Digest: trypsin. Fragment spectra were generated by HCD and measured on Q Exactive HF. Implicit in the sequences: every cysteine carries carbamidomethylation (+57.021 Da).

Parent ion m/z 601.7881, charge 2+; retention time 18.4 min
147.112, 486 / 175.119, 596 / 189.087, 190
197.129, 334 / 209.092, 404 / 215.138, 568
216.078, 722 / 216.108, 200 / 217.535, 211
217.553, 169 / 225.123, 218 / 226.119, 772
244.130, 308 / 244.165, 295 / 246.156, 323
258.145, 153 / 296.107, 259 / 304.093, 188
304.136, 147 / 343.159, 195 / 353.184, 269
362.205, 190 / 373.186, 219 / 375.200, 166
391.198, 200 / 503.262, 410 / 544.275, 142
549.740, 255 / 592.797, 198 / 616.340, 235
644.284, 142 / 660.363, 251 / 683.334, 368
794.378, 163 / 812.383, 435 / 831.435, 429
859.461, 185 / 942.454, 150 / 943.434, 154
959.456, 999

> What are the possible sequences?
DKFESSFSQK (99%)

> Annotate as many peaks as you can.
147.112 (y1); 362.205 (y3); 683.334 (y6); 812.383 (y7); 959.456 (y8); 544.275 (y9++); 244.130 (b2); 391.198 (b3); 304.136 (b5++); 258.145 (y2-NH3); 794.378 (y7-H2O); 226.119 (b2-H2O); 373.186 (b3-H2O)

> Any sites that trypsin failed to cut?
1 in total, after K2.

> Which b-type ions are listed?
b2, b3 and b5.